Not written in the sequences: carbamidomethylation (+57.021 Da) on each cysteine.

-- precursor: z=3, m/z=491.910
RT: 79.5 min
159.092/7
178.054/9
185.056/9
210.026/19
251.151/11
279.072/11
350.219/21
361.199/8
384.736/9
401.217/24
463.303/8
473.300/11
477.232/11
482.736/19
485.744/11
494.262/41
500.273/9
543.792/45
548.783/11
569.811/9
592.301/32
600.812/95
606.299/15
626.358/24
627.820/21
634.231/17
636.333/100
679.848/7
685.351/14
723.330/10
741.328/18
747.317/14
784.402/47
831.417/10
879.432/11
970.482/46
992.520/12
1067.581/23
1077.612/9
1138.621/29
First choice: DSANVWFHRWR
Reliability: 99%
Lower-ranked matches: nothing close
Mods: none
Formula: C68H92N22O16
Monoisotopic mass: 1472.7062 Da
Intensity explained: 59%
Organism: Chlamydomonas reinhardtii
Fragment annotation:
  159.092 Imm-W
  185.056 b(2)-H2O
  361.199 y(2)
  401.217 y(5)(2+)
  485.744 y(6)-NH3(2+)
  494.262 y(6)(2+)
  500.273 y(3)-NH3
  543.792 y(7)(2+)
  592.301 y(8)-NH3(2+)
  600.812 y(8)(2+)
  627.820 y(9)-NH3(2+)
  636.333 y(9)(2+)
  679.848 y(10)(2+)
  784.402 y(5)-NH3
  970.482 y(6)-NH3

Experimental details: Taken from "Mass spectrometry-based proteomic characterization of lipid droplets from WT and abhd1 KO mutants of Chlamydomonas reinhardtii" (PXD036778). Sample from Chlamydomonas reinhardtii. For digestion, trypsin was used. Acquired on Q Exactive HF.